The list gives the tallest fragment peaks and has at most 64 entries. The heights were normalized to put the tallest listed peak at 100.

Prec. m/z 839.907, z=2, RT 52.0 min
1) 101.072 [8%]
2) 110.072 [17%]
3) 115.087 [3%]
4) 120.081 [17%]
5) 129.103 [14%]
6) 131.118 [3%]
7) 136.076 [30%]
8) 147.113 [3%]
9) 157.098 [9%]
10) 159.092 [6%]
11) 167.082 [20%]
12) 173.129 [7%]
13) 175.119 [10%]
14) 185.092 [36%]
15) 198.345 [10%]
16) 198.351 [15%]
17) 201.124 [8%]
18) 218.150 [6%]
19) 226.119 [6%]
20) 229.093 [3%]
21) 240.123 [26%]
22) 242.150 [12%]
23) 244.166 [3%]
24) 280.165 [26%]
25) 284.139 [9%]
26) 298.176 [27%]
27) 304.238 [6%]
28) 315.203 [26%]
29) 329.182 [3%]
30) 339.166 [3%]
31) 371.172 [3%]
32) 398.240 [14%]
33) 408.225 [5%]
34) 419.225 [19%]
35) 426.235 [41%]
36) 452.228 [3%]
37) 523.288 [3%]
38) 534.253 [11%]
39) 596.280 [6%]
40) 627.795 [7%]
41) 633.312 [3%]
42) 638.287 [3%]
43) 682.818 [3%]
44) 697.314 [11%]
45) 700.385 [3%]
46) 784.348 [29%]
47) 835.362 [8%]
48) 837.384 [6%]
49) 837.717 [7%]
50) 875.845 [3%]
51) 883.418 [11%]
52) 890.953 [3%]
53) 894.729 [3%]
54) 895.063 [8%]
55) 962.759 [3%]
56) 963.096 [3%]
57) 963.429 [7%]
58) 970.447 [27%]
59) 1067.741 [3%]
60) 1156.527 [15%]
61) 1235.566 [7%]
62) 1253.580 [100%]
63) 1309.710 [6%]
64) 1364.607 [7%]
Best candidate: PSLQPWSVSYDGGSAK (0.99)
Modified residues: none; Protein's organism: Homo sapiens; Observed mass: 1677.799 Da; Order not shown by the fragments: P1-S2, G12-S14
Annotation: 101.072 immonium Q, 129.103 y1-H2O, 136.076 immonium Y, 147.113 y1, 157.098 a2, 159.092 immonium W, 167.082 b2-H2O, 185.092 b2, 201.124 y2-NH3, 218.150 y2, 226.119 QP internal, 242.150 LQ internal, 280.165 b3-H2O, 284.139 PW internal, 298.176 b3, 329.182 SLQ internal, 371.172 PWS internal, 398.240 a4, 408.225 b4-H2O, 419.225 y5, 426.235 b4, 523.288 b5, 534.253 y6, 697.314 y7, 784.348 y8, 883.418 y9, 970.447 y10, 1156.527 y11, 1235.566 y12-H2O, 1253.580 y12, 1364.607 y13-NH3

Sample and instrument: Biological source: Homo sapiens. Sample details: strain: HEK293; material: cells; fraction: 02. Ion dissociation was performed by HCD.